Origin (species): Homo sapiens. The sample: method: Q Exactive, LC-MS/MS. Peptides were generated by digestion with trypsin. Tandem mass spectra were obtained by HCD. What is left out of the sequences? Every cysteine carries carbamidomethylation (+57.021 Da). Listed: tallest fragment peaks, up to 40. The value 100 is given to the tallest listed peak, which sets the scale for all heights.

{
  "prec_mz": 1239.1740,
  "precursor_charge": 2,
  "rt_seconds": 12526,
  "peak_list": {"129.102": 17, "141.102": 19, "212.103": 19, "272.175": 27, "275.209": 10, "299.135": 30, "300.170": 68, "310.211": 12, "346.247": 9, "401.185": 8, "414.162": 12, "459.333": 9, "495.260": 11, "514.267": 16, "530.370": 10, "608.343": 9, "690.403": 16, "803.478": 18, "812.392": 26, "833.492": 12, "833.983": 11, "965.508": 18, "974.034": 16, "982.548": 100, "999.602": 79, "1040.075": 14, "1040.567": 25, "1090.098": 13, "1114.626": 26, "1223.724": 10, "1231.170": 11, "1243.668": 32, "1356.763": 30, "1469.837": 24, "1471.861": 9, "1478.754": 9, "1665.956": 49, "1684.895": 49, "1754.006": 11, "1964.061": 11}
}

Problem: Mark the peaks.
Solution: 275.209 = y2; 346.247 = y3; 459.333 = y4; 530.370 = y5; 690.403 = y6; 803.478 = y7; 999.602 = y9; 1114.626 = y10; 1243.668 = y11; 1356.763 = y12; 1469.837 = y13; 1665.956 = y15; 833.492 = y15^2; 1964.061 = y18; 982.548 = y18^2; 1040.075 = y19^2; 300.170 = b2; 514.267 = b4; 812.392 = b7; 1478.754 = b13; 129.102 = y1-H2O; 974.034 = y18-NH3^2; 272.175 = a2; 212.103 = int. PN; 299.135 = int. PNS; 310.211 = int. PVL; 401.185 = int. WVD; 414.162 = int. DPNS; 608.343 = int. PNSPVL

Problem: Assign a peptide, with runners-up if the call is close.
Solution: LWVDPNSPVLLEDPVLCALAKK
Confidence: very strong, 99%

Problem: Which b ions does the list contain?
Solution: b2, b4, b7 and b13.

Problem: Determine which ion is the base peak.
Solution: Ion: y18^2. m/z: 982.548. Corresponds to the last 18 residues (PNSPVLLEDPVLCALAKK), charge 2+.

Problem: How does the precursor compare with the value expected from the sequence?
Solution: m/z calculated: 1239.1773. Resulting error: -2.6 ppm.

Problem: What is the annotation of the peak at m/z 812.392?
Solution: m/z 812.392 corresponds to b7, i.e. the first 7 residues (LWVDPNS), charge 1+.